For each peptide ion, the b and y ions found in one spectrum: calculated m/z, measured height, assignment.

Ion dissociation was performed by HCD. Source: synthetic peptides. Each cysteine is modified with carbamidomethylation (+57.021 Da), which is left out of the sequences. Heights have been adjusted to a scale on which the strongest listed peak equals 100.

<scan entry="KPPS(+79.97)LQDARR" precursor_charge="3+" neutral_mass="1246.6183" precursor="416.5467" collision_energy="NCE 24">
<masses>175.119 201.632 226.155 259.146 323.175 379.717 402.257 560.269 846.376</masses>
<heights>10 100 20 2 3 13 4 78 17</heights>
<ann>"y1" "y3++" "b2" "y4++" "y5++" "y6++" "y3" "y9++" "b7"</ann>
</scan>

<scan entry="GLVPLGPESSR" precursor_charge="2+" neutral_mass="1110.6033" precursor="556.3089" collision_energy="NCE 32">
<masses>171.113 270.181 288.143 316.654 349.183 367.234 373.196 421.722 471.256 575.278 632.300 745.384 842.437 941.505</masses>
<heights>20 7 3 1 3 1 2 76 5 13 61 21 100 2</heights>
<ann>"b2" "b3" "y5++" "y6++" "y3" "b4" "y7++" "y8++" "y9++" "y5" "y6" "y7" "y8" "y9"</ann>
</scan>

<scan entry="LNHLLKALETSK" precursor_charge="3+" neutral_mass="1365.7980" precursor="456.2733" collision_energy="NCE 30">
<masses>147.113 234.145 289.163 324.682 335.193 360.232 388.729 395.750 445.271 452.292 464.235 501.813 516.814 570.343 577.319 648.356 719.456 776.451 790.493 889.535 1002.619</masses>
<heights>30 30 7 1 59 13 5 7 5 3 91 14 2 19 91 100 6 7 9 6 9</heights>
<ann>"y1" "y2" "y5++" "y6++" "y3" "b6++" "y7++" "b7++" "y8++" "b8++" "y4" "y9++" "b9++" "y10++" "y5" "y6" "b6" "y7" "b7" "y8" "y9"</ann>
</scan>

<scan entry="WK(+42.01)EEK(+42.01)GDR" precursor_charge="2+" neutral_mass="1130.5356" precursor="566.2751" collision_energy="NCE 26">
<masses>175.119 290.146 347.167 357.192 473.235 486.235 517.273 615.277 646.315 775.358 785.383 945.464 957.431</masses>
<heights>8 2 19 31 10 7 12 4 23 100 3 40 1</heights>
<ann>"y1" "y2" "y3" "b2" "y7++" "b3" "y4" "b4" "y5" "y6" "b5" "y7" "b7"</ann>
</scan>

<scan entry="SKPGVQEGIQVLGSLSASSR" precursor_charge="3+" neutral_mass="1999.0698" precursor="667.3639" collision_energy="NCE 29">
<masses>175.119 216.134 262.151 299.171 349.183 392.203 420.220 439.241 448.745 469.277 507.252 512.775 562.309 597.336 618.851 620.336 707.368 726.378 764.390 766.407 783.400 815.942 877.474 892.979 896.484 976.542 1024.542 1104.601 1123.611</masses>
<heights>2 22 2 2 5 1 11 2 1 3 40 10 11 2 2 13 20 3 100 9 6 1 32 4 12 10 13 2 15</heights>
<ann>"y1" "b2" "y2" "b6++" "y3" "b8++" "y4" "y9++" "b9++" "b5" "y5" "b10++" "b11++" "b6" "b12++" "y6" "y7" "b7" "y8" "y15++" "b8" "y16++" "y9" "y18++" "b9" "y10" "b10" "y11" "b11"</ann>
</scan>

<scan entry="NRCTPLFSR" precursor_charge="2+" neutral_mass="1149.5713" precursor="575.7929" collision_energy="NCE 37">
<masses>175.119 262.151 266.618 271.151 310.182 315.145 371.687 409.219 431.182 488.737 518.771 522.303 532.230 619.356 720.404 742.366 880.435 889.435 976.467</masses>
<heights>80 18 6 27 9 14 4 18 9 3 9 9 35 100 35 64 83 22 13</heights>
<ann>"y1" "y2" "b4++" "b2" "y5++" "b5++" "b6++" "y3" "b3" "b8++" "y8++" "y4" "b4" "y5" "y6" "b6" "y7" "b7" "b8"</ann>
</scan>

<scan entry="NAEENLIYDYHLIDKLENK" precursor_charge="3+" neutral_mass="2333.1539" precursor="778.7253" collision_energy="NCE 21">
<masses>147.113 186.087 261.156 315.130 444.173 503.282 555.319 558.215 631.377 636.851 671.299 694.364 738.344 746.404 775.896 784.384 832.438 859.488 888.980 946.002 1010.523 1037.510 1075.044 1109.631 1110.563 1272.695</masses>
<heights>2 66 6 27 12 1 2 5 6 10 13 8 2 2 56 5 64 2 24 41 69 2 100 1 6 1</heights>
<ann>"y1" "b2" "y2" "b3" "b4" "y4" "y9++" "b5" "y5" "y10++" "b6" "y11++" "b12++" "y6" "y12++" "b7" "y13++" "y7" "y14++" "y15++" "y16++" "b17++" "y17++" "y9" "y18++" "y10"</ann>
</scan>